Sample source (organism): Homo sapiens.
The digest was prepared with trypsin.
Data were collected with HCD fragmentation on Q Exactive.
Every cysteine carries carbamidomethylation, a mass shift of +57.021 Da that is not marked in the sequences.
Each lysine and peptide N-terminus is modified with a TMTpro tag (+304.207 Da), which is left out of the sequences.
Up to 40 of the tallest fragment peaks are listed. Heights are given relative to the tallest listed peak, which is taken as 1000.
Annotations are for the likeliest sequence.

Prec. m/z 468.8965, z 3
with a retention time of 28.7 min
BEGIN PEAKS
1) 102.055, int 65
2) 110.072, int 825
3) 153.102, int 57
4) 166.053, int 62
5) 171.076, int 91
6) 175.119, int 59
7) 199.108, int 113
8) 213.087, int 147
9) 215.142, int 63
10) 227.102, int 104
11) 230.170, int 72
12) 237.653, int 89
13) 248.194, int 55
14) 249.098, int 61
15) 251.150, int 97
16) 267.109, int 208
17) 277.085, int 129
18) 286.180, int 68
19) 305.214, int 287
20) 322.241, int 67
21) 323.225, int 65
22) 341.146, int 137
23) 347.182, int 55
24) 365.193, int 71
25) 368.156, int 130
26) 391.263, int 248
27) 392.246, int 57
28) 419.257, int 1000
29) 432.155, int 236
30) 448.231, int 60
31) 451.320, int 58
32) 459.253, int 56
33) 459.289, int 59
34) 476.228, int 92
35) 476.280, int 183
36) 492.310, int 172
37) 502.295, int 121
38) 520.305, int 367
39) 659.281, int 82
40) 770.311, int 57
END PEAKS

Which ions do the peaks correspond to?
* 166.053 = y1 +M(ox)
* 432.155 = y3 +HE
* 659.281 = y5 +NL
* 419.257 = b1 +N
* 520.305 = b2 +T
* 277.085 = y2-H2O
* 368.156 = y3-CH4SO
* 770.311 = y6-H2O
* 502.295 = b2-H2O
* 391.263 = a1
* 492.310 = a2
* 199.108 = int TP
* 227.102 = int PE
* 249.098 = int HE-H2O
* 251.150 = int LH
* 267.109 = int HE
* 341.146 = int PEN
* 365.193 = int NLH
* 102.055 = Imm-E
* 110.072 = Imm-H
* 305.214 = intact tag

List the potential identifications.
NTPENLHEM(ox) (0.99)

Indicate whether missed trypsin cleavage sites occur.
No missed sites.